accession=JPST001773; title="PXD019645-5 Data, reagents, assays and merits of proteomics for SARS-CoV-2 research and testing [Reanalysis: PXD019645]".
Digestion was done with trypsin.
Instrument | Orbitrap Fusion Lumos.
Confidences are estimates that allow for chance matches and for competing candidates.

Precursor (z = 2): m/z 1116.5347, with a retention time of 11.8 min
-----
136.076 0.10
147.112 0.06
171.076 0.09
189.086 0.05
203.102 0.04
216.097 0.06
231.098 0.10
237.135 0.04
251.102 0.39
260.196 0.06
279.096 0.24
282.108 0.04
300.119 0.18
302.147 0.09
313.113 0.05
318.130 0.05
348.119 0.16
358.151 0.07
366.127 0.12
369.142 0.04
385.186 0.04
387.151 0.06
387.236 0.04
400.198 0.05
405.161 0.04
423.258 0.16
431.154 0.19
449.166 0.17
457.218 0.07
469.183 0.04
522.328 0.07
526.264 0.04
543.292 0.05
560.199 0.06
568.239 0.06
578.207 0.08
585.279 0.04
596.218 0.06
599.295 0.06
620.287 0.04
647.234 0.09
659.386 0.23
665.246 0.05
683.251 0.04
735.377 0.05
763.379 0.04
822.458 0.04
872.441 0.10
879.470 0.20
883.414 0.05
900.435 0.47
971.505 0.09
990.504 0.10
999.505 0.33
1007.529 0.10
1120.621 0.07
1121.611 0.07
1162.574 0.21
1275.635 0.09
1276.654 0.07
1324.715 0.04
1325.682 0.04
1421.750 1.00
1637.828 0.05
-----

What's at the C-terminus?
Lysine (K)

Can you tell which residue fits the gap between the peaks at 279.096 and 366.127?
The residue mass of serine (S) is 87.032, which matches the gap of 87.031.

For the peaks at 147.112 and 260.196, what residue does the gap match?
The two peaks differ by 113.084; this matches leucine or isoleucine (L/I), residue mass 113.084.

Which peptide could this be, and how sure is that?
DYSTESQPGFIQGYHVYLK
Assignment confidence: 99%
Other contenders: none in contention

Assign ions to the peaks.
y12 = 1421.75, a2 = 251.10, b2 = 279.10, y5 = 659.39, y7 = 879.47, internal-STE-H2O = 300.12, b4-H2O = 449.17, b3-H2O = 348.12, y3 = 423.26, b3 = 366.13, y8 = 1007.53, immonium Y = 136.08, internal-TE = 231.10, y8-NH3 = 990.50, internal-PGF = 302.15, internal-ST-H2O = 171.08, b5-H2O = 578.21, internal-GYH = 358.15, y4 = 522.33, y9 = 1120.62, internal-GYHV = 457.22, y2 = 260.20, internal-SQ = 216.10, y1 = 147.11, b5 = 596.22, internal-STE = 318.13, internal-ST = 189.09, internal-PGFIQ = 543.29, b6-H2O = 665.25, internal-YHV = 400.20, internal-HV = 237.14, internal-STES = 405.16, y11 = 1324.72, b6 = 683.25, y6 = 822.46, internal-TE-CO = 203.10

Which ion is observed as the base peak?
m/z 1421.750, ion y12, the last 12 residues (PGFIQGYHVYLK), charge 1+.

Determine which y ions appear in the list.
y1, y2, y3, y4, y5, y6, y7, y8, y9, y11 and y12.